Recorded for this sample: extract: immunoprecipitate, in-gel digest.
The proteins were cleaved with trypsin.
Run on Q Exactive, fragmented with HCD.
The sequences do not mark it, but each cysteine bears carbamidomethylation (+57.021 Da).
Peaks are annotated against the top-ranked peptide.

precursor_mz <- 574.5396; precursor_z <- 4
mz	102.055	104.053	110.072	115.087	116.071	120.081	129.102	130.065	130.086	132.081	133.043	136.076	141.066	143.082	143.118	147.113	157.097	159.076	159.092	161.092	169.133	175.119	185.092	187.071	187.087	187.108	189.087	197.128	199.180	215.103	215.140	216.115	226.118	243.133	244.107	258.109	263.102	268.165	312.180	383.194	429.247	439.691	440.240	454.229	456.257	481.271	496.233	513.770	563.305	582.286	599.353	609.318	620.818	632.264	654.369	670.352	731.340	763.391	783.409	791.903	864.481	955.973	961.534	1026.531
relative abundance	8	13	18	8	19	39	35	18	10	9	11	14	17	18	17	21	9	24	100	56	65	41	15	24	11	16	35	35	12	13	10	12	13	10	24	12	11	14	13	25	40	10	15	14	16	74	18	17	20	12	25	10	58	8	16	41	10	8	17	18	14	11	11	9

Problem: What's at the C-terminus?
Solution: R, arginine.

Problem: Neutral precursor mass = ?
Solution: 2294.129 Da, i.e. (m/z − 1.00728) × 4.

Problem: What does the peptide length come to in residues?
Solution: Number of residues: 21.

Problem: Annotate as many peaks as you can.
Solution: y1 +R 175.119, y2 +H 312.180, y3 +Q 440.240, y5 +TL 654.369, y6 +E 783.409, y7^2 +K 456.257, y8 +D 1026.531, y8^2 513.770, y9^2 +V 563.305, y10^2 +D 620.818, y11^2 +V 670.352, y12^2 +W 763.391, y13^2 +G 791.903, y17^2 955.973, b2 +TS 189.087, a2 161.092, ADA internal 258.109, PVA internal 268.165, PVAD internal 383.194, PVADA internal 454.229, immonium E 102.055, immonium H 110.072, immonium W 159.092

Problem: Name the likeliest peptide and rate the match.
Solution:
- TSPVADAAGWVDVDKETLQHR	0.99

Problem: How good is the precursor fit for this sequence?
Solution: Error in ppm: +0.1 (calculated m/z 574.5396).

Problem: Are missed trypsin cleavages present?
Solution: 1 missed, following K15.